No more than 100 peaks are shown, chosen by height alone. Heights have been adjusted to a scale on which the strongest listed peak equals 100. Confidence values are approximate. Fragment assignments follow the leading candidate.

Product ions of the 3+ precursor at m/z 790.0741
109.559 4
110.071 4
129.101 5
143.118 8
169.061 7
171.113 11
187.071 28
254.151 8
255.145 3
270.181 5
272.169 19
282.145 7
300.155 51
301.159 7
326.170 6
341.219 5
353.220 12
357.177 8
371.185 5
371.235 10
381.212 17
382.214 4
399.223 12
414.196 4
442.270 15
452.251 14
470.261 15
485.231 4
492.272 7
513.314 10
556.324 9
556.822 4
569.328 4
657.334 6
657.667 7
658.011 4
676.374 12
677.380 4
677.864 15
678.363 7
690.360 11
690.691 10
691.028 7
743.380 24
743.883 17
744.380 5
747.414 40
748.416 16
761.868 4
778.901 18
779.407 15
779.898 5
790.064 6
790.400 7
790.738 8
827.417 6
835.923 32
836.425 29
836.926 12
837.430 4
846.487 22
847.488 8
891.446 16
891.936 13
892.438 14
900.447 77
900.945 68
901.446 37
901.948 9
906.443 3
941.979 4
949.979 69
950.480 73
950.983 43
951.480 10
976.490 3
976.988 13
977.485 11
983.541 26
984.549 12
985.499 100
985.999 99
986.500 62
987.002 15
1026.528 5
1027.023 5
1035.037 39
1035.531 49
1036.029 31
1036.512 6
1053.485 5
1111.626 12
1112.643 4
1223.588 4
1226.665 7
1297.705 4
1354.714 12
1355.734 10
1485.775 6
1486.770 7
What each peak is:
mz,ion
272.169,y_2 +PR
371.235,y_3 +V
442.270,y_4 +A
513.314,y_5 +A
676.374,y_6 +Y
747.414,y_7 +A
846.487,y_8 +V
983.541,y_9 +H
492.272,y_9^2
1111.626,y_10 +K
556.324,y_10^2
1226.665,y_11 +D
1297.705,y_12 +A
1354.714,y_13 +G
677.864,y_13^2
1485.775,y_14 +M
743.380,y_14^2
778.901,y_15^2 +A
835.923,y_16^2 +N
900.447,y_17^2 +E
949.979,y_18^2 +V
985.499,y_19^2 +A
1035.037,y_20^2 +V
690.360,y_20^3
187.071,b_2 +EG
300.155,b_3 +I
399.223,b_4 +V
470.261,b_5 +A
569.328,b_6 +V
761.868,b_15^2
255.145,y_2-NH3
827.417,y_16-NH3^2
891.446,y_17-H2O^2
891.936,y_17-NH3^2
976.490,y_19-H2O^2
976.988,y_19-NH3^2
1026.528,y_20-NH3^2
169.061,b_2-H2O
282.145,b_3-H2O
381.212,b_4-H2O
452.251,b_5-H2O
143.118,int(GI-CO)
171.113,int(GI)
270.181,int(GIV)
341.219,int(GIVA)
414.196,int(AVEN)
110.071,imm(H)
301.159,b_3+i
382.214,b_4-H2O+i
556.822,y_10^2+i
677.380,y_6+i
678.363,y_13^2+i
690.691,y_20^3+i
691.028,y_20^3+2i
743.883,y_14^2+i
744.380,y_14^2+2i
748.416,y_7+i
779.407,y_15^2+i
836.425,y_16^2+i
836.926,y_16^2+2i
837.430,y_16^2+3i
847.488,y_8+i
892.438,y_17-NH3^2+i
900.945,y_17^2+i
901.446,y_17^2+2i
901.948,y_17^2+3i
950.480,y_18^2+i
950.983,y_18^2+2i
951.480,y_18^2+3i
977.485,y_19-NH3^2+i
984.549,y_9+i
985.999,y_19^2+i
986.500,y_19^2+2i
987.002,y_19^2+3i
1027.023,y_20-NH3^2+i
1035.531,y_20^2+i
1036.029,y_20^2+2i
1486.770,y_14+i
Top candidate: EGIVAVENAMGADKHVAYAAVPR
Conf.: 99%
Formula: C103H166N30O32S | Theoretical neutral mass: 2367.2005 Da | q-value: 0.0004 | Protein: Dihydrolipoyl dehydrogenase (lpdA, A0A4P9CBA1) | Location: 319-341 | Taxon: Eubacterium maltosivorans | Measured neutral mass: 2367.200 Da | Residues the ladder does not order: E1-G2, P22-R23

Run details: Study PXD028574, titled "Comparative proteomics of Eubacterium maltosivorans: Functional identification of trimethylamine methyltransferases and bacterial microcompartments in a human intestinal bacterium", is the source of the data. Species: Eubacterium maltosivorans. Enzyme used for proteolysis: trypsin. Acquired on Orbitrap Exploris 480 with HCD.